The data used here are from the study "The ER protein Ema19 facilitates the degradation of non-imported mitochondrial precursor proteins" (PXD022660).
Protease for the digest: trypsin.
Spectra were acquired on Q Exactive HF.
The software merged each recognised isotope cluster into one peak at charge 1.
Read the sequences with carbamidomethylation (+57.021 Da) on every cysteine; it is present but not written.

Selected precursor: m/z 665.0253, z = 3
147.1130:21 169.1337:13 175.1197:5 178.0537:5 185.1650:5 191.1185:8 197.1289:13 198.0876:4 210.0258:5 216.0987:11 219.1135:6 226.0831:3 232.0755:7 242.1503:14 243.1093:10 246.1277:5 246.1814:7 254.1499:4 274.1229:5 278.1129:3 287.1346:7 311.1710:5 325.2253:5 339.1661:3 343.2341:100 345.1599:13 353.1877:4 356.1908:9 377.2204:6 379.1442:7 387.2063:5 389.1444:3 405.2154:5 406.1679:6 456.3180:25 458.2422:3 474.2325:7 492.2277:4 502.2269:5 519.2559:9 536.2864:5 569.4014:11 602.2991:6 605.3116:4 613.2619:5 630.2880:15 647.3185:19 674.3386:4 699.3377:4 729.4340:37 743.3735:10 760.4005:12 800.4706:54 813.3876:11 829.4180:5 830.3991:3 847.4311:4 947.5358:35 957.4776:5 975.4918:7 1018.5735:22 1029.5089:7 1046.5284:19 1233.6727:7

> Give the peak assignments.
y1 147.1130 | int. PV-CO 169.1337 | int. AF-CO 191.1185 | int. PV 197.1289 | int. SQ-H2O 198.0876 | int. SQ 216.0987 | int. AF 219.1135 | int. AC 232.0755 | b3 242.1503 | int. NQ 243.1093 | int. CL-CO 246.1277 | y2 246.1814 | int. CL 274.1229 | int. YN 278.1129 | int. SQA 287.1346 | y3-H2O 325.2253 | y3 343.2341 | int. ACL 345.1599 | int. NQI 356.1908 | a4 377.2204 | int. FAC 379.1442 | b4-H2O 387.2063 | b4 405.2154 | y4 456.3180 | int. ACLL 458.2422 | int. FACL 492.2277 | b5-NH3 502.2269 | b5 519.2559 | y5 569.4014 | b6-NH3 630.2880 | b6 647.3185 | y6 729.4340 | b7-NH3 743.3735 | b7 760.4005 | y7 800.4706 | b8-H2O 829.4180 | b8-NH3 830.3991 | b8 847.4311 | y8 947.5358 | b9-H2O 957.4776 | b9 975.4918 | y9 1018.5735 | b10-NH3 1029.5089 | b10 1046.5284 | y11 1233.6727

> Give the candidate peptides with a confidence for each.
AGLYNQISQAFACLLPVK
Assignment confidence: 0.99
Runners-up: none found

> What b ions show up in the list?
b3, b4, b5, b6, b7, b8, b9 and b10.

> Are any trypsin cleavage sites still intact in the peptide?
Zero.